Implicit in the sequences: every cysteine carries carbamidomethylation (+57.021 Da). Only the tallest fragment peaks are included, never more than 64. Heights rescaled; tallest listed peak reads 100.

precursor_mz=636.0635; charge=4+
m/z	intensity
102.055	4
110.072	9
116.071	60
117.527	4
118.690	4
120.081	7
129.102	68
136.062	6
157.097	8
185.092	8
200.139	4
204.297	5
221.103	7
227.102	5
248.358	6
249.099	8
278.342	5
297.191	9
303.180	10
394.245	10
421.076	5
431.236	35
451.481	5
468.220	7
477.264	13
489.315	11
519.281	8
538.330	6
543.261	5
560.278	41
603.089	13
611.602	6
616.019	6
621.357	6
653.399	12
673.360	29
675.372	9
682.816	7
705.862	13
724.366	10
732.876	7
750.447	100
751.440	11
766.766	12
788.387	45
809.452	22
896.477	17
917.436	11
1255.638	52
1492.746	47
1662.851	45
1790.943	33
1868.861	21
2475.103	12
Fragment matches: 303.180 [y2 +RQ]; 431.236 [y3 +Q]; 560.278 [y4 +E]; 673.360 [y5 +L]; 788.387 [y6 +D]; 917.436 [y7 +E]; 477.264 [b8 2+]; 1255.638 [b12]; 1868.861 [b18]; 543.261 [y4-NH3]; 1492.746 [b15-H2O]; 102.055 [E immonium]
Suggested sequence: KPRSQLQDASSGPGTNEDLEQRQ - 0.90
Modifications: none
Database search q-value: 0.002
Species: Mus musculus
Stretches of unproven order: K1-D8, A9-G12, P13-N16, R22-Q23

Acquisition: The sample is from Mus musculus. The peptides under study were measured in the absence of a protease digestion step. For these measurements the instrument was Q Exactive.